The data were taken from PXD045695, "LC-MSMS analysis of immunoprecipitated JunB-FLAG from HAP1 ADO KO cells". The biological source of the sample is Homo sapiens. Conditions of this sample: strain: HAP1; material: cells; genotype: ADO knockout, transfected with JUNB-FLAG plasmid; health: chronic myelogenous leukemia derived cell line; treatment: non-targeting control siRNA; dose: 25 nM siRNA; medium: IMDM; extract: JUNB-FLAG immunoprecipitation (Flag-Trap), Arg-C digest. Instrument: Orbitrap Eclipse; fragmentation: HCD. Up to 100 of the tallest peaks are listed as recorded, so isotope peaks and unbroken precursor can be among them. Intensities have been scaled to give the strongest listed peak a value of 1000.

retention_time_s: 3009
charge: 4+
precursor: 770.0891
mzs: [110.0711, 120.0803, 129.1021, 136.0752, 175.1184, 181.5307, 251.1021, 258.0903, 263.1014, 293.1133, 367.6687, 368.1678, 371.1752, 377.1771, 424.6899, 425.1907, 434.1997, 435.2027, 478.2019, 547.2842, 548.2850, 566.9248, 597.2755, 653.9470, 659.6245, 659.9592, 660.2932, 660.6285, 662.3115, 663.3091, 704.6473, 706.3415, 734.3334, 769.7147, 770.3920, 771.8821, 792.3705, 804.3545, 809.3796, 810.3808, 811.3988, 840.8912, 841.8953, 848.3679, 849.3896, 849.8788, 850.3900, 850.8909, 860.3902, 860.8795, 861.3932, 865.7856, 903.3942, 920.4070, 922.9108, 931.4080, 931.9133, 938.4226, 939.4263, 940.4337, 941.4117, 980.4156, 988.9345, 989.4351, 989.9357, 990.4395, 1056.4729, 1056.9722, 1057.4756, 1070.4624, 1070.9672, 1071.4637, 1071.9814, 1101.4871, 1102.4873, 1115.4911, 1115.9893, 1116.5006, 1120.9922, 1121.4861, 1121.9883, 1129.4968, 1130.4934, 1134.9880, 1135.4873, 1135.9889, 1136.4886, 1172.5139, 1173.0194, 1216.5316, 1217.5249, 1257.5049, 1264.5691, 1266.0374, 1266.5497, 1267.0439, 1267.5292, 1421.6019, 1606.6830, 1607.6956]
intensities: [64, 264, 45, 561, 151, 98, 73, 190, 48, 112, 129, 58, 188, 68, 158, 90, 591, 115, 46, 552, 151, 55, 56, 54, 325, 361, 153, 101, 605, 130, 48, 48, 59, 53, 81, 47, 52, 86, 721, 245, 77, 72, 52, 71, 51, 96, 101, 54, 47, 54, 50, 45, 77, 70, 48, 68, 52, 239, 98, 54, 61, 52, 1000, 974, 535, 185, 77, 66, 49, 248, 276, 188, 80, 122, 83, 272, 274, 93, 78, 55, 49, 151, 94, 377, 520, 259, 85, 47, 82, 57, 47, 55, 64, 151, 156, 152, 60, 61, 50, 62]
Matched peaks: 110.0711: imm(H) | 120.0803: imm(F) | 136.0752: imm(Y) | 175.1184: y1 | 251.1021: internal SY | 258.0903: b2 | 263.1014: internal FD | 293.1133: internal YE | 367.6687: b6++ | 368.1678: b6++ 13C | 371.1752: b3 | 377.1771: y3 | 424.6899: b7++ | 425.1907: b7++ 13C | 434.1997: y4 | 435.2027: y4 13C | 478.2019: internal PEHN | 547.2842: y5 | 548.2850: y5 13C | 566.9248: b14+++ | 597.2755: b5 | 659.6245: b16+++ | 659.9592: b16+++ 13C | 660.2932: b16+++ 13C2 | 660.6285: b16+++ 13C3 | 662.3115: y6 | 663.3091: y6 13C | 734.3334: b6 | 809.3796: y7 | 810.3808: y7 13C | 840.8912: b14-H2O++ | 848.3679: b7 | 920.4070: y8-H2O | 922.9108: b15-NH3++ | 938.4226: y8 | 939.4263: y8 13C | 940.4337: y8 13C2 | 980.4156: b16-NH3++ | 988.9345: b16++ | 989.4351: b16++ 13C | 989.9357: b16++ 13C2 | 990.4395: b16++ 13C3 | 1070.4624: b17++ | 1070.9672: b17++ 13C | 1071.4637: b17++ 13C2 | 1101.4871: y9 | 1102.4873: y9 13C | 1115.4911: y18++ | 1115.9893: y18++ 13C | 1116.5006: y18++ 13C2 | 1134.9880: b18++ | 1135.4873: b18++ 13C | 1135.9889: b18++ 13C2 | 1136.4886: b18++ 13C3 | 1172.5139: y19++ | 1173.0194: y19++ 13C | 1266.0374: b20++ | 1266.5497: b20++ 13C | 1267.0439: b20++ 13C2
Sequence: PC(+57.02)LPEHNPYRPSYSYDYEFDLGSDR
How sure: 99%
Could also be: none
Molecular formula: C137H189N35O45S
Monoisotopic mass: 3076.3298 Da
Error: -0.8 ppm
Organism: Homo sapiens
Residues the ladder does not order: P1-C2, P4-E5, P8-S14, Y15-D16, S23-D24